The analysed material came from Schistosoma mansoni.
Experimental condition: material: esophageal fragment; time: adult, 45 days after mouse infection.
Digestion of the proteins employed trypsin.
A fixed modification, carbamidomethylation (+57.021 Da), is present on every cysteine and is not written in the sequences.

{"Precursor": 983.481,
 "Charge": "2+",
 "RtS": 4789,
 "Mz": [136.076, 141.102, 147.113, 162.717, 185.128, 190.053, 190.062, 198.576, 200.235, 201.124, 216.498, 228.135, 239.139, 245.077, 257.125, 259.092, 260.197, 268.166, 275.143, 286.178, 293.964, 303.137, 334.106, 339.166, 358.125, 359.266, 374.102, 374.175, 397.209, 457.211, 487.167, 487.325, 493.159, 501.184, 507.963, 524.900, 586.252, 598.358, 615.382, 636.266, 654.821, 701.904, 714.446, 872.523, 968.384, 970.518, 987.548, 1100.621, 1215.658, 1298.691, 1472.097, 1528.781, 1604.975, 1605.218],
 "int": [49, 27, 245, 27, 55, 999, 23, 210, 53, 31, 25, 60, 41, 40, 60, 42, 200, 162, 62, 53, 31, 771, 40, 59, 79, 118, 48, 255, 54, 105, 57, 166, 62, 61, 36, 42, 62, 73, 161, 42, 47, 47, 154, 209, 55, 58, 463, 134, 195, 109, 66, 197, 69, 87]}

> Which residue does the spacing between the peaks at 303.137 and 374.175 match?
The observed gap, 71.038, agrees with the residue mass of alanine (A), 71.037.

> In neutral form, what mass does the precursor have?
It is 1964.947 Da, since (m/z − 1.00728) × 2 gives that value.

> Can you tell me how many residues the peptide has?
17 residues in total.

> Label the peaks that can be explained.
{"y1+": 147.113, "int LA": 185.128, "b1+": 190.053, "int VQ": 228.135, "b2-CH4SO+": 239.139, "int QQ": 257.125, "y2+": 260.197, "int LAT-H2O": 268.166, "a2+": 275.143, "int LAT": 286.178, "b2+": 303.137, "y3+": 359.266, "b3+": 374.175, "b4-H2O+": 457.211, "y4+": 487.325, "int TEM(ox)D": 493.159, "b5-H2O+": 586.252, "y5-NH3+": 598.358, "y5+": 615.382, "y6+": 714.446, "y8+": 872.523, "y9-NH3+": 970.518, "y9+": 987.548, "y11+": 1215.658, "y12-CH4SO+": 1298.691, "y14-CH4SO+": 1528.781}

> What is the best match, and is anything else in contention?
(ac)-M(ox)LATEM(ox)DLDSAVQQVLK, 0.99

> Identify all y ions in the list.
y1, y2, y3, y4, y5, y6, y8, y9 and y11.

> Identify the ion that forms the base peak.
The peak at m/z 190.053 is assigned to b1+, which represents the first residue (M), charge 1+.

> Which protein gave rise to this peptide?
40S ribosomal protein S12 (G4VAJ9), residues 1 to 17.